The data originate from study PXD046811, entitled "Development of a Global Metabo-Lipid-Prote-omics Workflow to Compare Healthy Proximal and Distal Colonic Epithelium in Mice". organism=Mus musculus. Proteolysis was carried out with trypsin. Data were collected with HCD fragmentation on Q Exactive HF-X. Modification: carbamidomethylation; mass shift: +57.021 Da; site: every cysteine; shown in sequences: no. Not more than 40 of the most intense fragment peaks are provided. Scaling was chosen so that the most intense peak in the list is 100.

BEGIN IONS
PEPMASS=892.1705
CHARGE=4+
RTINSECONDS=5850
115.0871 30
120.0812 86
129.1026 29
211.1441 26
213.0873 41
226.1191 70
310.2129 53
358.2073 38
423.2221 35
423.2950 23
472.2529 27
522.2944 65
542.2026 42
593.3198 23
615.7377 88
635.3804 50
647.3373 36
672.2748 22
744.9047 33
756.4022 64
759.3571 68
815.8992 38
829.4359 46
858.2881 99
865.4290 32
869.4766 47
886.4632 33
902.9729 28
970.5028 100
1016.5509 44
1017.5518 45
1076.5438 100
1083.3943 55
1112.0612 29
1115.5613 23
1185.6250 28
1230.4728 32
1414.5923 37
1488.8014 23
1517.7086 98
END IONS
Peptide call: AHMEDNCPQFLAPDPLVIPMNHETEVTFQGK (high, 90%)
PTMs: only the fixed ones
Formula: C156H237N41O49S3
Calculated monoisotopic mass: 3564.6476 Da
Precursor mass error: +1.5 ppm
Matched intensity: 72%
Residues whose order the peaks leave open: A1-C7, P8-Q9, P13-D14, P15-L16, P19-K31
Fragment matches:
- 120.0812: immonium F
- 129.1026: y1-H2O
- 211.1441: internal PL
- 213.0873: internal PD
- 226.1191: internal PQ
- 310.2129: internal PLV
- 423.2221: internal PDPL
- 423.2950: internal PLVI
- 522.2944: internal PDPLV
- 542.2026: b9 2+
- 615.7377: b10 2+
- 635.3804: internal PDPLVI
- 647.3373: y17 3+
- 672.2748: b11 2+
- 759.3571: y13 2+
- 815.8992: y14 2+
- 858.2881: b7
- 865.4290: y15 2+
- 970.5028: y17 2+
- 1076.5438: y19 2+
- 1083.3943: b9
- 1112.0612: y20 2+
- 1230.4728: b10
- 1414.5923: b12
- 1517.7086: y13
Probable second peptide in the scan: KQKVEGSEPTTPFNLFIGNLNPNK (3+, m/z 891.48): y3 358.2073, y4 472.2529, y7 756.4022, b8 886.4632, y9 1016.5509